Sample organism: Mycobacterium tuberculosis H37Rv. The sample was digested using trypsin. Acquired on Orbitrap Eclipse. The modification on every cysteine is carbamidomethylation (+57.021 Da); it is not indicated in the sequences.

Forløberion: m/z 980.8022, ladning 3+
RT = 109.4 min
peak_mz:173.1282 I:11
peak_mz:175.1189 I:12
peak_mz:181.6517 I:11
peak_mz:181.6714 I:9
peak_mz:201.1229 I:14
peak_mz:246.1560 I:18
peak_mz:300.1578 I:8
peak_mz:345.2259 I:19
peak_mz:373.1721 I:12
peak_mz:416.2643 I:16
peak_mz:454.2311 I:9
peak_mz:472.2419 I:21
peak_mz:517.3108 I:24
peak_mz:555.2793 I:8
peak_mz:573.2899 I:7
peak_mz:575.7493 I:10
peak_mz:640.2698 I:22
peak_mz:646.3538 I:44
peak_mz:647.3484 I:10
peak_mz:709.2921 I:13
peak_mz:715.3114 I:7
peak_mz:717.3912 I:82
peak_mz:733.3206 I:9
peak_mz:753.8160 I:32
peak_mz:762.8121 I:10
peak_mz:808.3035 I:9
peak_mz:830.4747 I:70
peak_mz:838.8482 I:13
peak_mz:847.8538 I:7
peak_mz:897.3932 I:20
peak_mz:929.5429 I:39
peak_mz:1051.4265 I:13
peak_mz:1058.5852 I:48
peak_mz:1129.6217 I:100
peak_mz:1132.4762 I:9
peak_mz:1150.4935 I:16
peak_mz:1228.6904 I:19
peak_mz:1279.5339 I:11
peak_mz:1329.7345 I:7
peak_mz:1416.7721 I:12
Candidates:
#1 TVGDVTCTGCVESSASTVAEVIAETAVAR - 99%
Elemental formula: C119H202N34O48S2 | Monoisotopic mass: 2939.3852 Da | Precursor error: -0.2 ppm | Intensity explained: 80% | Protein: Sulfate adenylyltransferase subunit 2 (cysD, P9WIK1) | Taxon: Mycobacterium tuberculosis | Order taken from the database: T1-V2, G3-D4, T8-C10, S13-A15
Annotated peaks: a2 173.1282; y1 175.1189; b2 201.1229; y2 246.1560; VAE internal 300.1578; y3 345.2259; b4 373.1721; y4 416.2643; b5-H2O 454.2311; b5 472.2419; y5 517.3108; b6-H2O 555.2793; b6 573.2899; y6 646.3538; b7-H2O 715.3114; y7 717.3912; b7 733.3206; y8 830.4747; y9 929.5429; b10 1051.4265; y10 1058.5852; y11 1129.6217; b11-H2O 1132.4762; b11 1150.4935; y12 1228.6904; b12 1279.5339; y13 1329.7345; y14 1416.7721